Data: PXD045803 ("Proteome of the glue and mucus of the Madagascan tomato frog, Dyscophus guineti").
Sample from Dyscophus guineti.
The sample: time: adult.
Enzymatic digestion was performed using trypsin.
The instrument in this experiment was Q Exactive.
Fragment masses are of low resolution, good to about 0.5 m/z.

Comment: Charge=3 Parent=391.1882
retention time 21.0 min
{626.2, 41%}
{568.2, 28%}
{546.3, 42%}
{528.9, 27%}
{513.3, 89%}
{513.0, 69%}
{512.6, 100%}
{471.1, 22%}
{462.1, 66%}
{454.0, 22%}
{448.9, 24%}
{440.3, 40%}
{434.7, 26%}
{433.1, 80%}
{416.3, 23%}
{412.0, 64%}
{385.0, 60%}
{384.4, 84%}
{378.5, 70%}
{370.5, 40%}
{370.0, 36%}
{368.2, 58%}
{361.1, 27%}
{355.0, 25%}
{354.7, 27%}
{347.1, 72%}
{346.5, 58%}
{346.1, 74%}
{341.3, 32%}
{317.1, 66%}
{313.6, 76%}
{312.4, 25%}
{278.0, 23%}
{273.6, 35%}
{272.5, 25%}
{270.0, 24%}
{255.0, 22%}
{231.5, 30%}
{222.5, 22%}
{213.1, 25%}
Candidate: HGGTWSIEER
P(correct): 0.90
Mods: none | Monoisotopic mass: 1170.5418 Da | Precursor error: +0.8 ppm | Explained intensity: 22% | Backbone bonds with an ion: 4 of 9 | Protein match: Galectin (A0AAU7BBU7) | Neutral mass: 1170.543 Da | Residues whose order the peaks leave open: H1-W5, E9-R10
What each peak is: 270.0 [b5(2+)], 313.6 [b6(2+)], 317.1 [y5(2+)], 370.5 [b7(2+)], 433.1 [y3], 434.7 [b8(2+)], 546.3 [y4], 626.2 [b6]